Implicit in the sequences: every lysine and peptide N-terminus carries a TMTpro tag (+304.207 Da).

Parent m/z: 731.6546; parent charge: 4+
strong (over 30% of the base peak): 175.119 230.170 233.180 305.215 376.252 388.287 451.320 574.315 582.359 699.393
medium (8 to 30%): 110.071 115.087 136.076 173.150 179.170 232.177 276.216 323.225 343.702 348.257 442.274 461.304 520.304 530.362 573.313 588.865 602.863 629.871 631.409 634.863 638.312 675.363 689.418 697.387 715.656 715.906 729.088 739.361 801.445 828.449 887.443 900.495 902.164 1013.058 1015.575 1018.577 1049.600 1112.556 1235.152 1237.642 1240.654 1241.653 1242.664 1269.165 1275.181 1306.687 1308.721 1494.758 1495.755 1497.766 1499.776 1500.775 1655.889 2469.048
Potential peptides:
1) AM[Oxidation]DTPKPAGGDEKDMK (99%)
Chemical formula: C101[13C]28H215N23[15N]8O39S2 | Mass error: -1.5 ppm | Share of listed intensity explained: 33% | Cleavages seen: 8 of 15 | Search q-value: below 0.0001 | From protein: Proliferation marker protein Ki-67 (MKI67, P46013) | Position in protein: 2265-2280 | Taxon: Homo sapiens | Observed mass: 2922.589 Da | Order not fixed by the main ion series: M2-D3, P5-K6, P7-D11, E12-K13
Matched peaks: 305.215 is whole tag, 348.257 is a1+, 376.252 is b1+, 451.320 is y1+, 574.315 is b3-CH4SO+, 582.359 is y2+, 629.871 is y5++, 631.409 is int(TPK), 634.863 is b6++, 638.312 is b3+, 675.363 is b4-CH4SO+, 697.387 is y3+, 715.656 is parent-CH4SO++++, 715.906 is parent-CH4SO++++ iso1, 729.088 is y12+++, 739.361 is b4+, 828.449 is y10++, 1655.889 is y10+

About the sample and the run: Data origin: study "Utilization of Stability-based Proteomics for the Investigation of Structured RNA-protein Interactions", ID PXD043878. The analysed material came from Homo sapiens. Conditions of this sample: strain: LNCaP; material: nuclear lysate. The enzyme used for digestion was trypsin. Fragment spectra were generated by HCD and measured on Orbitrap Exploris 480.